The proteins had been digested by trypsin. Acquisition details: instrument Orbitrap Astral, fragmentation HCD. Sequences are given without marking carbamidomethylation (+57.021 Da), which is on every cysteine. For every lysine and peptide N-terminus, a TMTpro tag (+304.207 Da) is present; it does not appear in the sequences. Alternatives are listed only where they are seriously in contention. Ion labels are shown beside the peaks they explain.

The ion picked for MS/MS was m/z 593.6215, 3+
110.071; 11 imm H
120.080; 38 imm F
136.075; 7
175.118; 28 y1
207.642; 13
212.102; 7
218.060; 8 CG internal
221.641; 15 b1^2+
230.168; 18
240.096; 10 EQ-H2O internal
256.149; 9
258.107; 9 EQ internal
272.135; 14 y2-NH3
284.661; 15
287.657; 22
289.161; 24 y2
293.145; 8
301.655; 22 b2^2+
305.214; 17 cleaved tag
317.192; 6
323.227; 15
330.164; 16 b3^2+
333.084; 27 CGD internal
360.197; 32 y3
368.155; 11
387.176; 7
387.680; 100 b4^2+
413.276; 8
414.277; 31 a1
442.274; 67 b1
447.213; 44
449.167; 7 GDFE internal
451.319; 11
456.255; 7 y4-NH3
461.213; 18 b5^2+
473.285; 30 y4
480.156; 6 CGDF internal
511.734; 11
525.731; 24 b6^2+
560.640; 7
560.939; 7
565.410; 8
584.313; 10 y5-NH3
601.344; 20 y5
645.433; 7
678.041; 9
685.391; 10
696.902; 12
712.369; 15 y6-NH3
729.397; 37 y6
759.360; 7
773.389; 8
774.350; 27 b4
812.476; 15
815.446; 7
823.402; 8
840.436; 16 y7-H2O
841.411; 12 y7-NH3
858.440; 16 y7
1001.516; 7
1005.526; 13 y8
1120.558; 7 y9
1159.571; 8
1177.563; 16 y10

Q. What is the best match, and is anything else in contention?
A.
- HCGDFEQQLANR (prob. 99%)